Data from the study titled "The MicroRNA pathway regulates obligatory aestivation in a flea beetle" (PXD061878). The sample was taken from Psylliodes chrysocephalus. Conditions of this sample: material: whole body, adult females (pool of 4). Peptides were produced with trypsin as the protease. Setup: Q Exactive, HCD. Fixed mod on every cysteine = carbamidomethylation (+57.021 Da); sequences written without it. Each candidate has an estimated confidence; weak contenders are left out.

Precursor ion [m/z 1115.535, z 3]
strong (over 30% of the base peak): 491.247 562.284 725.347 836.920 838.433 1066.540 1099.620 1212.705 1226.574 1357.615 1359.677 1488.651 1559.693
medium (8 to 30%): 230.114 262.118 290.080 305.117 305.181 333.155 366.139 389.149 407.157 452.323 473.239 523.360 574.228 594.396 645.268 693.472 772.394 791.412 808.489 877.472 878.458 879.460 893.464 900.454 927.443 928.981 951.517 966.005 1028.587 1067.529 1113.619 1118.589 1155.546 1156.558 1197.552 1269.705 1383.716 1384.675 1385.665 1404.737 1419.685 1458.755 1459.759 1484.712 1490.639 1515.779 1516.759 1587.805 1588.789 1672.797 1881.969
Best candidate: KPLIAAVN[+0.9840]GYALGGGCELAMMCDIIYAGESAK
Posterior probability: 98%
Elemental formula: C145H234N36O46S4
Explained intensity: 66%
Backbone bonds with an ion: 22 of 31
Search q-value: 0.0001
Protein match: Probable enoyl-CoA hydratase, mitochondrial (PSYICH_LOCUS2354, A0A9P0G7N4)
Residues: 135-166
Species: Psylliodes chrysocephalus
Measured neutral mass: 3343.583 Da
Marked peaks: 305.181 (y3), 491.247 (y5), 562.284 (y6), 725.347 (y7), 838.433 (y8), 951.517 (y9), 1066.540 (y10), 1226.574 (y11), 1357.615 (y12), 1488.651 (y13), 1559.693 (y14), 452.323 (b4), 523.360 (b5), 594.396 (b6), 693.472 (b7), 808.489 (b8), 1028.587 (b10), 1099.620 (b11), 1212.705 (b12), 1269.705 (b13), 772.394 (b16^2+), 836.920 (b17^2+), 893.464 (b18^2+), 928.981 (b19^2+), 1197.552 (b23^2+), 473.239 (y5-H2O), 1672.797 (prec^2+), 290.080 (int CE), 389.149 (int CDI), 407.157 (int N[+0.9840]GYA)